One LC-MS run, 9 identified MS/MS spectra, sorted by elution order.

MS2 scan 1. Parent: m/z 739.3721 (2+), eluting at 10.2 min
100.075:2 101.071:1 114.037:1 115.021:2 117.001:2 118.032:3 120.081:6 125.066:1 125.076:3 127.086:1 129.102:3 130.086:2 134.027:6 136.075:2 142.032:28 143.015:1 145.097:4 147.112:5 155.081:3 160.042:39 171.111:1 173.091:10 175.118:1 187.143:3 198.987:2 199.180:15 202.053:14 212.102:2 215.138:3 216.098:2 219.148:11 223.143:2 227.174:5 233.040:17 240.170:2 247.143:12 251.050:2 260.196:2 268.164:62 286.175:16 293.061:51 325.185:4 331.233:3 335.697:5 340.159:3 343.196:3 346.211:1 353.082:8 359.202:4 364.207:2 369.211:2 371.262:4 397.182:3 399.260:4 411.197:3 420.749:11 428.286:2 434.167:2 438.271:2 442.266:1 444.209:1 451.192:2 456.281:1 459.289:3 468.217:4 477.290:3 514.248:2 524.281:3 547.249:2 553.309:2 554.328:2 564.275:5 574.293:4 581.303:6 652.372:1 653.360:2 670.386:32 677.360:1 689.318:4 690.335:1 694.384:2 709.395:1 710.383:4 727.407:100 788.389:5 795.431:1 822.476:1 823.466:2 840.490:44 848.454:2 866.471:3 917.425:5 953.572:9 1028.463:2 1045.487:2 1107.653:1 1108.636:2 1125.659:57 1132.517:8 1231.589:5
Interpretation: FVVSQEVDNTPSR (strong, 90%)
Chemical formula: C63H100N18O23
Error: +5.9 ppm
Matched intensity: 9%
Bond coverage: 9 of 12
From protein: Coronin-B (corB, Q55E54)
Protein's organism: Dictyostelium discoideum
Fragment ions: 175.118 -> y1 +R, 359.202 -> y3 +PS, 574.293 -> y5 +NT, 689.318 -> y6 +D, 788.389 -> y7 +V, 917.425 -> y8 +E, 1045.487 -> y9 +Q, 1132.517 -> y10 +S, 1231.589 -> y11 +V, 247.143 -> b2 +FV, 346.211 -> b3 +V, 1028.463 -> y9-NH3, 219.148 -> a2, 101.071 -> Imm-Q, 120.081 -> Imm-F

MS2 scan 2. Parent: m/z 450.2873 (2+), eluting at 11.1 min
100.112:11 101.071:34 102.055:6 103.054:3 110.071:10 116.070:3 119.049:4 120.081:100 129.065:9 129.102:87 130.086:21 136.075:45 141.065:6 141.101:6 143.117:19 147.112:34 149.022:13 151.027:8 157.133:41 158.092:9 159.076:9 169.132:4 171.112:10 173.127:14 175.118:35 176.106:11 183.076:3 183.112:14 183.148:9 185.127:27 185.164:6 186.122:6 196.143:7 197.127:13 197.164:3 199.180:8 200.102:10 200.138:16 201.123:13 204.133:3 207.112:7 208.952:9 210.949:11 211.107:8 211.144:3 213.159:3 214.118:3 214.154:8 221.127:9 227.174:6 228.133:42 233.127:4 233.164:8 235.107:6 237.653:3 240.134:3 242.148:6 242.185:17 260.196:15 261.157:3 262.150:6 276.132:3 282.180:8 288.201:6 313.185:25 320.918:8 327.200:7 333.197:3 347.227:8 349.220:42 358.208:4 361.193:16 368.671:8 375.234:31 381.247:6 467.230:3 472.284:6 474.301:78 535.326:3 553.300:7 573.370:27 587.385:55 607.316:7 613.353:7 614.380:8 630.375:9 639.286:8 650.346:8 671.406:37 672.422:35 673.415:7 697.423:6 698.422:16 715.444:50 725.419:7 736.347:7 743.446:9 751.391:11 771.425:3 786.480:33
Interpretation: LAQIVSLR (very strong, 99%)
Chemical formula: C40H74N12O11
Error: +0.1 ppm
Matched intensity: 33%
Bond coverage: 7 of 7
From protein: Conserved oligomeric Golgi complex subunit 2 (cog2, Q54UC2)
Protein's organism: Dictyostelium discoideum
Fragment ions: 175.118 -> y1 +R, 288.201 -> y2 +L, 375.234 -> y3 +S, 474.301 -> y4 +V, 237.653 -> y4²⁺, 587.385 -> y5 +I, 715.444 -> y6 +Q, 786.480 -> y7 +A, 185.127 -> b2 +LA, 313.185 -> b3 +Q, 158.092 -> y1-NH3, 358.208 -> y3-NH3, 698.422 -> y6-NH3, 349.220 -> y6-H2O²⁺, 157.133 -> a2, 101.071 -> Imm-Q

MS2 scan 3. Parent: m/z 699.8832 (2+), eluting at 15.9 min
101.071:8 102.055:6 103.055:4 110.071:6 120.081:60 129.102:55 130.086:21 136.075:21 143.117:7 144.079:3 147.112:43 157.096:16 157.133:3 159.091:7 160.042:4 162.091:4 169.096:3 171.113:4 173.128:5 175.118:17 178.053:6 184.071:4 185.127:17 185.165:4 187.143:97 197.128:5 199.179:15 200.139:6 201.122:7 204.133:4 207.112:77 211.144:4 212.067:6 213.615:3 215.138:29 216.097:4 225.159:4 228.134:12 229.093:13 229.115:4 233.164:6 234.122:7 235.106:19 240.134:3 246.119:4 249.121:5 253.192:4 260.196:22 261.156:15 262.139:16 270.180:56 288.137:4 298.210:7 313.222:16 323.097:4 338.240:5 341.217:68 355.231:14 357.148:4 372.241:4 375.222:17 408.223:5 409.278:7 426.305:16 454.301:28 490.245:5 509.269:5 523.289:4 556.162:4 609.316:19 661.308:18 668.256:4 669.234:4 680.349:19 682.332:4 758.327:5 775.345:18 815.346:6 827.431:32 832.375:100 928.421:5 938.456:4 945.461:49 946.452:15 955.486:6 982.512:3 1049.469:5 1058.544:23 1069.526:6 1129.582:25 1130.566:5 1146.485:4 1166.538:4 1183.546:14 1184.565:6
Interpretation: GVIALLGNGNDDLK (very strong, 99%)
Chemical formula: C60H103N17O21
Error: +0.3 ppm
Matched intensity: 48%
Bond coverage: 10 of 13
From protein: Talin-A (talA, P0CE95)
Protein's organism: Dictyostelium discoideum
Fragment ions: 147.112 -> y1 +K, 260.196 -> y2 +L, 375.222 -> y3 +D, 490.245 -> y4 +D, 661.308 -> y6 +GN, 832.375 -> y8 +GN, 945.461 -> y9 +L, 1058.544 -> y10 +L, 1129.582 -> y11 +A, 157.096 -> b2 +GV, 270.180 -> b3 +I, 341.217 -> b4 +A, 454.301 -> b5 +L, 130.086 -> y1-NH3, 758.327 -> y7-NH3, 815.346 -> y8-NH3, 129.102 -> a2, 313.222 -> a4, 426.305 -> a5, 143.117 -> int LG-CO, 157.133 -> int IA-CO, 171.113 -> int LG, 185.127 -> int IA, 201.122 -> int DL-CO, 229.093 -> int GNG, 229.115 -> int DL, 298.210 -> int IAL, 355.231 -> int ALLG

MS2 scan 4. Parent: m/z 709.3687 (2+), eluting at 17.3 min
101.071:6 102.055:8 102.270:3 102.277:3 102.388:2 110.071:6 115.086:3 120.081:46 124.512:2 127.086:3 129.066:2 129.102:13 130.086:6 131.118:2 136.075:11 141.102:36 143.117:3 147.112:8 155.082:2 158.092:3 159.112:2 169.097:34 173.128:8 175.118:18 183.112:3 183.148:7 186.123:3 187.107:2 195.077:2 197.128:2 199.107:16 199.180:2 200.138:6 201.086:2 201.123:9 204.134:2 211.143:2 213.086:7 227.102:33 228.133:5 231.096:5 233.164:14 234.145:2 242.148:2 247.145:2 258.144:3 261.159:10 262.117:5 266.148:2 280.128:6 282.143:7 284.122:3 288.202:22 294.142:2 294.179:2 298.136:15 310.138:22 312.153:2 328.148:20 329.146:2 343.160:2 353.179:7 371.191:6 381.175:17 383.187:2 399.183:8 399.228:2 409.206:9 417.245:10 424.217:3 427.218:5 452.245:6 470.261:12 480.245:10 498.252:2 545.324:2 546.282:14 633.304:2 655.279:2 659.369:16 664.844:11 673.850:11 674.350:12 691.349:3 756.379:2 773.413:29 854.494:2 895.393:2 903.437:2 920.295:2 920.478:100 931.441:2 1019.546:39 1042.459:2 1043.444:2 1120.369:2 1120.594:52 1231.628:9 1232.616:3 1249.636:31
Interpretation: APETVFNLEELR (very strong, 99%)
Chemical formula: C63H100N16O21
Error: -1.4 ppm
Matched intensity: 78%
Bond coverage: 11 of 11
From protein: Myosin ID heavy chain (myoD, P34109)
Protein's organism: Dictyostelium discoideum
Fragment ions: 175.118 -> y1 +R, 288.202 -> y2 +L, 417.245 -> y3 +E, 546.282 -> y4 +E, 659.369 -> y5 +L, 773.413 -> y6 +N, 920.478 -> y7 +F, 1019.546 -> y8 +V, 1120.594 -> y9 +T, 1249.636 -> y10 +E, 673.850 -> y11²⁺ +P, 169.097 -> b2 +AP, 298.136 -> b3 +E, 399.183 -> b4 +T, 498.252 -> b5 +V, 158.092 -> y1-NH3, 399.228 -> y3-H2O, 756.379 -> y6-NH3, 1231.628 -> y10-H2O, 1232.616 -> y10-NH3, 664.844 -> y11-H2O²⁺, 280.128 -> b3-H2O, 381.175 -> b4-H2O, 480.245 -> b5-H2O, 141.102 -> a2, 371.191 -> a4, 470.261 -> a5, 173.128 -> int TV-CO, 183.112 -> int TV-H2O, 199.107 -> int PE-CO, 200.138 -> int NL-CO, 201.123 -> int TV, 213.086 -> int ET-H2O, 227.102 -> int PE, 228.133 -> int NL, 231.096 -> int ET, 247.145 -> int VF, 262.117 -> int FN, 310.138 -> int PET-H2O, 328.148 -> int PET, 427.218 -> int PETV, 102.055 -> Imm-E, 120.081 -> Imm-F, 674.350 -> y11²⁺ M+1

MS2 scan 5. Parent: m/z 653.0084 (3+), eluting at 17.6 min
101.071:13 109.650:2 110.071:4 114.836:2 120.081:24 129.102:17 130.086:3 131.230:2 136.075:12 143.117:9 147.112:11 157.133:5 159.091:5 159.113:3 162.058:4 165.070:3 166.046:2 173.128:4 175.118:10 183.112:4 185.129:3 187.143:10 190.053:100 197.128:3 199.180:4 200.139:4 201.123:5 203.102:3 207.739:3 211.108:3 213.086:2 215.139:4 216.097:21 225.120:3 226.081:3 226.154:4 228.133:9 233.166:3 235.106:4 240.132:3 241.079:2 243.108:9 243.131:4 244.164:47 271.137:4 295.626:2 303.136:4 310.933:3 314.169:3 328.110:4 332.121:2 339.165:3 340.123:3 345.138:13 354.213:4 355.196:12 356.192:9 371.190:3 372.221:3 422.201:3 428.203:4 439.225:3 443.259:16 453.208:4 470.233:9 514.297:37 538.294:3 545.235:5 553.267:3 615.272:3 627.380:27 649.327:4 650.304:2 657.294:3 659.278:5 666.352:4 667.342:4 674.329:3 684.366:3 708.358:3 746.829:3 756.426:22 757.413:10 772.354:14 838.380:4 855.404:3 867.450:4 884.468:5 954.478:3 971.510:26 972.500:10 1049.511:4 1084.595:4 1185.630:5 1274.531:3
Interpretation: [Acetyl]-M[Oxidation]LNQNLTISQEIAAQPK (very strong, 99%)
Chemical formula: C83H141N23O29S
Error: +2.4 ppm
Matched intensity: 71%
Bond coverage: 14 of 16
From protein: Glutamate dehydrogenase 2 (glud2, Q54VI3)
Protein's organism: Dictyostelium discoideum
Fragment ions: 147.112 -> y1 +K, 244.164 -> y2 +P, 372.221 -> y3 +Q, 443.259 -> y4 +A, 514.297 -> y5 +A, 627.380 -> y6 +I, 756.426 -> y7 +E, 971.510 -> y9 +SQ, 1084.595 -> y10 +I, 1185.630 -> y11 +T, 190.053 -> b1 +[Acetyl]-M[Oxidation], 303.136 -> b2 +L, 545.235 -> b4 +NQ, 659.278 -> b5 +N, 772.354 -> b6 +L, 129.102 -> y1-H2O, 130.086 -> y1-NH3, 226.154 -> y2-H2O, 354.213 -> y3-H2O, 355.196 -> y3-NH3, 867.450 -> y8-NH3, 954.478 -> y9-NH3, 855.404 -> b7-H2O, 162.058 -> a1, 157.133 -> int IA-CO, 173.128 -> int IS-CO, 183.112 -> int IS-H2O, 185.129 -> int IA, 187.143 -> int LT-CO, 197.128 -> int LT-H2O, 200.139 -> int LN-CO, 201.123 -> int IS, 215.139 -> int LT, 216.097 -> int SQ, 225.120 -> int EI-H2O, 228.133 -> int LN, 243.108 -> int NQ, 243.131 -> int EI, 271.137 -> int AAQ, 314.169 -> int EIA, 345.138 -> int SQE, 356.192 -> int LNQ, 371.190 -> int QEI, 470.233 -> int LNQN, 101.071 -> Imm-Q

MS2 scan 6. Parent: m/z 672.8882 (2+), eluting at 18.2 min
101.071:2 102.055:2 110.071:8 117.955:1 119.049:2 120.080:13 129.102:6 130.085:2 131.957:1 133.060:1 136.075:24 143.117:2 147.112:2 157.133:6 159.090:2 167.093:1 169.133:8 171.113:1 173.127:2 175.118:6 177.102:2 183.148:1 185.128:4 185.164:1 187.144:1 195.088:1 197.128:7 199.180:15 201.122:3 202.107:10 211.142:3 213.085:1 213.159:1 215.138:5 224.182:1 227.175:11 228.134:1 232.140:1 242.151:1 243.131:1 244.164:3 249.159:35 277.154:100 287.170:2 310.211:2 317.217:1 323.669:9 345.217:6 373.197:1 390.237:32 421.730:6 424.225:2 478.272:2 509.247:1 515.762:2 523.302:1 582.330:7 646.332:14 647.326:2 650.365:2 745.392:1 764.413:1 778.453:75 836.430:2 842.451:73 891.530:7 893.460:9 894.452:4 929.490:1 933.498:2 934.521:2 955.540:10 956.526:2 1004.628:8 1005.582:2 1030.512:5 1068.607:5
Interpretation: YLIIPVPM[Oxidation]GIGR (very strong, 99%)
Chemical formula: C63H105N15O15S
Error: -1.2 ppm
Matched intensity: 75%
Bond coverage: 7 of 11
From protein: IPT/TIG domain-containing protein (DDB_G0281967, Q54T73)
Protein's organism: Dictyostelium discoideum
Fragment ions: 175.118 -> y1 +R, 232.140 -> y2 +G, 646.332 -> y6, 323.669 -> y6²⁺, 745.392 -> y7 +V, 842.451 -> y8 +P, 421.730 -> y8²⁺, 955.540 -> y9 +I, 478.272 -> y9²⁺, 277.154 -> b2 +YL, 390.237 -> b3 +I, 582.330 -> y6-CH4SO, 778.453 -> y8-CH4SO, 1004.628 -> y10-CH4SO, 249.159 -> a2, 143.117 -> int GI-CO, 169.133 -> int PV-CO, 171.113 -> int GI, 183.148 -> int IP-CO, 197.128 -> int PV, 199.180 -> int LI-CO, 211.142 -> int IP, 227.175 -> int LI, 228.134 -> int GIG, 310.211 -> int IPV, 136.075 -> Imm-Y

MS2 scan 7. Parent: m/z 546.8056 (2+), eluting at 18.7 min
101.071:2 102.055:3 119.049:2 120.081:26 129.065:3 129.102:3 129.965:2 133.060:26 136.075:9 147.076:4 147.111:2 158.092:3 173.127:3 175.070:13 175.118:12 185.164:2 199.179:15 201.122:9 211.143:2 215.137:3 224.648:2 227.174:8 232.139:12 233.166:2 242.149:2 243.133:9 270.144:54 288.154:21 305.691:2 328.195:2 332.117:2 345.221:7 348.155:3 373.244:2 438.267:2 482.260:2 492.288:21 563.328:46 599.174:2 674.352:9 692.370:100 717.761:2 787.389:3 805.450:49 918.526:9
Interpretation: SSLIEAFIGR (very strong, 99%)
Chemical formula: C49H81N13O15
Error: -0.8 ppm
Matched intensity: 85%
Bond coverage: 8 of 9
From protein: Dynamin-like protein A (dlpA, Q55F94)
Protein's organism: Dictyostelium discoideum
Fragment ions: 175.118 -> y1 +R, 232.139 -> y2 +G, 345.221 -> y3 +I, 492.288 -> y4 +F, 563.328 -> y5 +A, 692.370 -> y6 +E, 805.450 -> y7 +I, 918.526 -> y8 +L, 175.070 -> b2 +SS, 288.154 -> b3 +L, 158.092 -> y1-NH3, 328.195 -> y3-NH3, 674.352 -> y6-H2O, 270.144 -> b3-H2O, 147.076 -> a2, 173.127 -> int SL-CO, 199.179 -> int LI-CO, 201.122 -> int SL, 215.137 -> int IE-CO, 227.174 -> int LI, 243.133 -> int IE, 348.155 -> int EAF, 102.055 -> Imm-E, 120.081 -> Imm-F

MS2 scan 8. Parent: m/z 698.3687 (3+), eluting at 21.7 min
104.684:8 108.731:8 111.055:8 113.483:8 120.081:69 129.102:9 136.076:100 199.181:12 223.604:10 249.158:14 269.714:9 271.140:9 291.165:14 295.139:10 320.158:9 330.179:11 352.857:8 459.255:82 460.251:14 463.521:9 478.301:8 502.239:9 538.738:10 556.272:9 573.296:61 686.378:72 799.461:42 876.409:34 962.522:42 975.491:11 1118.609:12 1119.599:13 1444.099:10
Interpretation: FSLTDPTNVGVYLLNPAGSK (strong, 90%)
Chemical formula: C95H149N23O30
Error: +0.1 ppm
Matched intensity: 76%
Bond coverage: 8 of 19
From protein: Lysosome membrane protein 2-B (lmpB, Q9BKJ9)
Protein's organism: Dictyostelium discoideum
Fragment ions: 291.165 -> y3 +GSK, 459.255 -> y5 +PA, 573.296 -> y6 +N, 686.378 -> y7 +L, 799.461 -> y8 +L, 962.522 -> y9 +Y, 1118.609 -> y11 +GV, 876.409 -> b8, 129.102 -> y1-H2O, 556.272 -> y6-NH3, 330.179 -> b3-H2O, 271.140 -> int NVG, 320.158 -> int GVY, 120.081 -> Imm-F, 136.076 -> Imm-Y

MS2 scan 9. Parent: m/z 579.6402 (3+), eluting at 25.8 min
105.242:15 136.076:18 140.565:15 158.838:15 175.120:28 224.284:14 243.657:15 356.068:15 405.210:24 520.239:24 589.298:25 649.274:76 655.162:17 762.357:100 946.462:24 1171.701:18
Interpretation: ASIYTAIAAILEDTER (strong, 90%)
Chemical formula: C76H125N19O27
Error: -0.3 ppm
Matched intensity: 66%
Bond coverage: 5 of 15
From protein: Clustered mitochondria protein homolog (clua, O15818)
Protein's organism: Dictyostelium discoideum
Fragment ions: 175.120 -> y1 +R, 405.210 -> y3 +TE, 520.239 -> y4 +D, 649.274 -> y5 +E, 762.357 -> y6 +L, 589.298 -> b6-H2O, 136.076 -> Imm-Y

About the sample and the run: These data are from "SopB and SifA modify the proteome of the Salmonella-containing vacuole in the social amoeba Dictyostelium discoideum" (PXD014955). The study covers Dictyostelium discoideum and Salmonella enterica subsp. enterica serovar Typhimurium str. 14028S. The sample: fraction: gel slice 3. Cleaved with trypsin. The peptide ions were fragmented by HCD; the mass spectrometer was Q Exactive.